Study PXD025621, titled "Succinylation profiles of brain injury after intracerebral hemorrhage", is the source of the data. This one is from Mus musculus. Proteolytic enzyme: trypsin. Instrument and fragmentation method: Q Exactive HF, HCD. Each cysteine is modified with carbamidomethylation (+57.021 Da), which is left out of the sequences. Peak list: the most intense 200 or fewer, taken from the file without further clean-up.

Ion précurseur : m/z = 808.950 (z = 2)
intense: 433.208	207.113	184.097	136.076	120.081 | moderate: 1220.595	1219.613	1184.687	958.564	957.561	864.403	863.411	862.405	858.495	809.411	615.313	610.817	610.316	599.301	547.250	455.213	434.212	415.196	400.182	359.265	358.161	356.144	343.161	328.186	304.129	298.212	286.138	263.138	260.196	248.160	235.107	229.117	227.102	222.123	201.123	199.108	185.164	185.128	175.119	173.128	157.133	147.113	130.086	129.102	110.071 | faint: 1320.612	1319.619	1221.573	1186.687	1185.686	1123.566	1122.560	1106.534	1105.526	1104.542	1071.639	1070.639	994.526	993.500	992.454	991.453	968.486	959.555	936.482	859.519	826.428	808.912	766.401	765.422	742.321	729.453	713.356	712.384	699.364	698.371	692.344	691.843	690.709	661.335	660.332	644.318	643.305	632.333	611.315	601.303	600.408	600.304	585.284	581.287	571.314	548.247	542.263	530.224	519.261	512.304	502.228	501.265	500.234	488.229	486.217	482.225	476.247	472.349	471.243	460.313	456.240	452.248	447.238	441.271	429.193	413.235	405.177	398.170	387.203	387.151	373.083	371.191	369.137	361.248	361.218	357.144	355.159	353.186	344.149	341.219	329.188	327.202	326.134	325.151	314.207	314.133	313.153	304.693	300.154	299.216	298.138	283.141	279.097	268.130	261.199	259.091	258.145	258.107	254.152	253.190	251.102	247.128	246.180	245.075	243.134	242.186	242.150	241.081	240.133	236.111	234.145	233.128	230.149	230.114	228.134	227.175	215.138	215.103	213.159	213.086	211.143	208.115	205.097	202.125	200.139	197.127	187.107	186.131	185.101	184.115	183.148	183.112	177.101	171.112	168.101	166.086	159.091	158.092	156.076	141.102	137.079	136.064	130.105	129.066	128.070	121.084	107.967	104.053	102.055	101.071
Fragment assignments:
m/z 147.113: y1
m/z 260.196: y2
m/z 359.265: y3
m/z 472.349: y4
m/z 600.408: y5
m/z 729.453: y6
m/z 858.495: y7
m/z 957.561: y8
m/z 1070.639: y9
m/z 1184.687: y10
m/z 205.097: b2
m/z 433.208: b3
m/z 547.250: b4
m/z 660.332: b5
m/z 129.102: y1-H2O
m/z 130.086: y1-NH3
m/z 242.186: y2-H2O
m/z 415.196: b3-H2O
m/z 530.224: b4-NH3
m/z 643.305: b5-NH3
m/z 177.101: a2
m/z 327.202: int. NIV
m/z 341.219: int. QLV
m/z 358.161: int. VEE
m/z 369.137: int. EEQ-H2O
m/z 371.191: int. EQL
m/z 387.151: int. EEQ
m/z 400.182: int. GK[+100.0160]N
m/z 471.243: int. IVEE
m/z 486.217: int. VEEQ
m/z 500.234: int. EEQL
m/z 101.071: Imm-Q
m/z 102.055: Imm-E
m/z 120.081: Imm-F
m/z 121.084: Imm-F iso1
m/z 130.105: y1-H2O iso1
m/z 261.199: y2 iso1
m/z 434.212: b3 iso1
m/z 661.335: b5 iso1
m/z 958.564: y8 iso1
m/z 1071.639: y9 iso1
m/z 1185.686: y10 iso1
m/z 1186.687: y10 iso2
Best match: FGK[+100.0160]NIVEEQLVLK
Confidence: near certain, 99%
Modifications: succinylation on K3
Elemental formula: C74H121N17O23
Theoretical neutral mass: 1615.8821 Da
Share of listed intensity explained: 29%
Taxon: Mus musculus
Precursor neutral mass: 1615.885 Da
Residues whose order the peaks leave open: F1-G2
Apparently also in the isolation window: AILVDLEPGTMDSVR/2 at m/z 808.42, with y1 175.119, b2 185.128, b3 298.212, y3 361.218, y4 476.247, b5 512.304, y8 862.405, y9 991.453